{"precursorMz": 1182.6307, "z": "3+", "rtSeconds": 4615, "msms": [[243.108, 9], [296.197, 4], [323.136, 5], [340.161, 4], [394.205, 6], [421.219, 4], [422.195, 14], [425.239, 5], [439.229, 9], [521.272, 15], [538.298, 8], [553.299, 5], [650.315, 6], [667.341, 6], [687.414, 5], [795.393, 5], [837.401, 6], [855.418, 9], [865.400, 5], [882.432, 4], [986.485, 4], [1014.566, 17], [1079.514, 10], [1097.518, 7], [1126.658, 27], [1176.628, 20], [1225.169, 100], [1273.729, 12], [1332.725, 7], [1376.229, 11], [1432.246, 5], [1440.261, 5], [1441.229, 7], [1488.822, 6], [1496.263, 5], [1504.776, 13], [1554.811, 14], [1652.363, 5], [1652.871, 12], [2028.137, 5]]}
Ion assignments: b(2) 243.108 | internal-PVV 296.197 | b(3)-NH3 323.136 | b(3) 340.161 | b(4)-H2O 421.219 | internal-PVVE 425.239 | b(4) 439.229 | b(5)-NH3 521.272 | b(5) 538.298 | internal-PVVEQ 553.299 | b(6)-NH3 650.315 | b(6) 667.341 | y(6) 687.414 | b(7) 795.393 | b(8)-NH3 865.400 | b(8) 882.432 | y(18)^2+ 1014.566 | b(10)-H2O 1079.514 | b(10) 1097.518 | y(10) 1126.658 | parent-H2O^3+ 1176.628 | y(23)^2+ 1225.169 | y(11) 1273.729 | y(25)^2+ 1332.725 | y(26)^2+ 1376.229 | y(27)^2+ 1440.261 | y(28)-NH3^2+ 1496.263 | y(28)^2+ 1504.776 | y(18) 2028.137
Proposed sequence: QNPVVEQSSQPPGGLPSNQLSKFPTQISLAQLR (confidence 0.90)
Mods: none | Molecular formula: C155H253N45O50 | Error: +1.8 ppm | Intensity explained: 79% | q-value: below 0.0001 | Protein: Transcription intermediary factor 1-alpha (Trim24, Q64127) | Location: 437-469 | Observed mass: 3544.870 Da | Order not shown by the fragments: Q1-N2, S9-Q10, P11-L15, P16-K22, P24-I27, S28-R33

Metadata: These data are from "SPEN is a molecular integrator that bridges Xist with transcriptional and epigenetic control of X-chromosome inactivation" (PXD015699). Organism of origin: Mus musculus. The sample: material: nuclear extract; extract: GFP-trap immunoprecipitate. For digestion, trypsin was used. Spectra were recorded on Q Exactive HF-X using HCD fragmentation.